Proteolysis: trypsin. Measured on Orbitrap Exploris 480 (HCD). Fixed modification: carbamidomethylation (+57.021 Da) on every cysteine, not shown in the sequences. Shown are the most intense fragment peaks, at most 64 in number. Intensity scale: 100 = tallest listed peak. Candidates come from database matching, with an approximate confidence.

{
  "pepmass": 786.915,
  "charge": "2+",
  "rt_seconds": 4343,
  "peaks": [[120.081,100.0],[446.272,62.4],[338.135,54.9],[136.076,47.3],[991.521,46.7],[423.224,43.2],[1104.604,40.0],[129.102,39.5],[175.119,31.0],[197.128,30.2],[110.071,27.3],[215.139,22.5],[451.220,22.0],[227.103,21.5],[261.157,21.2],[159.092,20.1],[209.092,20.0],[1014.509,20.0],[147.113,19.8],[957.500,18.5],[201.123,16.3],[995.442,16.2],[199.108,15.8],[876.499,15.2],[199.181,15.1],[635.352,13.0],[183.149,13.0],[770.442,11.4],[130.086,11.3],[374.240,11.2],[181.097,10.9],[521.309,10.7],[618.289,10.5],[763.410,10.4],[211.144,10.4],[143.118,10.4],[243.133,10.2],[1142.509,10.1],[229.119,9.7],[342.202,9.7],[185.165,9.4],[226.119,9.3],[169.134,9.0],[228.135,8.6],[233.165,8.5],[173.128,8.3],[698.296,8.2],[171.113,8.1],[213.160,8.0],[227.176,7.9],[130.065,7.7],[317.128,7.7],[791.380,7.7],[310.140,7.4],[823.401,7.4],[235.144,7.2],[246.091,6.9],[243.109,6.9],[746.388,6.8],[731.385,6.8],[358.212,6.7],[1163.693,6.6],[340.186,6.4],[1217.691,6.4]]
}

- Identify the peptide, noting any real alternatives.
  EPEIIDLQNFLNK
Estimated confidence: 99%

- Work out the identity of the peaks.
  [(147.113, "y1"), (261.157, "y2"), (374.240, "y3"), (521.309, "y4"), (635.352, "y5"), (763.410, "y6"), (876.499, "y7"), (991.521, "y8"), (1104.604, "y9"), (1217.691, "y10"), (227.103, "b2"), (129.102, "y1-18"), (130.086, "y1-17"), (746.388, "y6-17"), (209.092, "b2-18"), (338.135, "b3-18"), (451.220, "b4-18"), (199.108, "a2"), (340.186, "internal-PEI"), (342.202, "internal-IID"), (120.081, "immonium F")]

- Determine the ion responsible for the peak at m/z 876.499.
  At m/z 876.499 the ion is y7, which denotes the last 7 residues (LQNFLNK), charge 1+.